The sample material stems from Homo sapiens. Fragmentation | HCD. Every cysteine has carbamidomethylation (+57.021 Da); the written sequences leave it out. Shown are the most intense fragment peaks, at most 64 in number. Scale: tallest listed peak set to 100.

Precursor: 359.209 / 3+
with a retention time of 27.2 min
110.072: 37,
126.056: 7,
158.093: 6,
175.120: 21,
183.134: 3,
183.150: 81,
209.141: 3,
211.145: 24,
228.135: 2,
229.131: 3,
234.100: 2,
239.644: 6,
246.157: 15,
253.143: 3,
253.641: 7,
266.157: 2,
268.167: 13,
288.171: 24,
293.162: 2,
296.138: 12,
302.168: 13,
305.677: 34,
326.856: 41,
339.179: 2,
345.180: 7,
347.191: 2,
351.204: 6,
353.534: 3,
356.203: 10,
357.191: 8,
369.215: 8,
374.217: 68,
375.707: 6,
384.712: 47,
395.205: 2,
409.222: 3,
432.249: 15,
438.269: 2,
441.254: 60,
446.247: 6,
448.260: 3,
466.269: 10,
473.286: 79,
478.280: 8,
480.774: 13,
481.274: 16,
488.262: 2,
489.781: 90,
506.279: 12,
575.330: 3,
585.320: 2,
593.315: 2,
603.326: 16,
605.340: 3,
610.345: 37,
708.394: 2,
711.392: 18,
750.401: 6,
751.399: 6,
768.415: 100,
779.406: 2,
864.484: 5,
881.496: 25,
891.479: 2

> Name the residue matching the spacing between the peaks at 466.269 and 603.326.
Gap of 137.057 observed, consistent with residue mass 137.059 for histidine (H).

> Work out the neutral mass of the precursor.
1074.605 Da, found by subtracting 1.00728 from the m/z and multiplying the difference by 3.

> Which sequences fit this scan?
PPLGTHVQAR (99%)

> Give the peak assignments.
* 110.072 = imm. H
* 158.093 = y1-NH3
* 175.120 = y1
* 183.150 = PL-CO internal
* 211.145 = PL internal
* 228.135 = VQ internal
* 229.131 = y2-NH3
* 246.157 = y2
* 268.167 = PLG internal
* 293.162 = b6-H2O²⁺
* 296.138 = GTH internal
* 302.168 = b6²⁺
* 305.677 = y5²⁺
* 326.856 = y9³⁺
* 347.191 = y6-H2O²⁺
* 353.534 = precursor-NH3³⁺
* 356.203 = y6²⁺
* 357.191 = y3-NH3
* 369.215 = PLGT internal
* 374.217 = y3
* 375.707 = y7-H2O²⁺
* 384.712 = y7²⁺
* 395.205 = GTHV internal
* 409.222 = LGTH internal
* 432.249 = y8-H2O²⁺
* 441.254 = y8²⁺
* 448.260 = b5-H2O
* 466.269 = b5
* 473.286 = y4
* 480.774 = y9-H2O²⁺
* 489.781 = y9²⁺
* 575.330 = a6
* 585.320 = b6-H2O
* 593.315 = y5-NH3
* 603.326 = b6
* 605.340 = PLGTHV internal
* 610.345 = y5
* 711.392 = y6
* 750.401 = y7-H2O
* 768.415 = y7
* 881.496 = y8